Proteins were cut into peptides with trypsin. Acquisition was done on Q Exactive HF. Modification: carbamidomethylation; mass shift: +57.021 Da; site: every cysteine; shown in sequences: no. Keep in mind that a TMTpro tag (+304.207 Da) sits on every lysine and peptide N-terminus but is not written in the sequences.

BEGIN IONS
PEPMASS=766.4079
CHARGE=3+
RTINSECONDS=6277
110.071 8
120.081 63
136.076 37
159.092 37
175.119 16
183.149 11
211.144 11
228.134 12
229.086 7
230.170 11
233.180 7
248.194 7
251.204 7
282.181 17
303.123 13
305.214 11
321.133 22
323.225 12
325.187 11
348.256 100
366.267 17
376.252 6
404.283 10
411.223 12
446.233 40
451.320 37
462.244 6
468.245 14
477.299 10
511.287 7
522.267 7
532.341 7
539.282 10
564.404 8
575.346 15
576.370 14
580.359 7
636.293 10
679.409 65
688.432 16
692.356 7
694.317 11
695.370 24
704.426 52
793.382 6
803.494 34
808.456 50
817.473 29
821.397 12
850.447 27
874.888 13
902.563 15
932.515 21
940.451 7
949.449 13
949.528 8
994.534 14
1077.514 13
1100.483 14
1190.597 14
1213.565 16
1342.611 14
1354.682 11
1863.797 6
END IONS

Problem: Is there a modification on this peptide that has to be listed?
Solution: No modification to report.

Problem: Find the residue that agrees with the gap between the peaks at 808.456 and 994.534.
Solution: The peaks are 186.078 apart, matching tryptophan (W) with residue mass 186.079.

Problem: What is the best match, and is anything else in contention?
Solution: TASMLWLLQQEMVTWR
ID confidence: 0.98

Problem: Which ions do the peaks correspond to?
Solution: {"175.12": "y1", "462.24": "y3", "692.36": "y5", "821.40": "y6", "949.45": "y7", "1077.51": "y8", "1190.60": "y9", "477.30": "b2", "695.37": "b4", "808.46": "b5", "994.53": "b6", "159.09": "immonium W", "305.21": "whole tag"}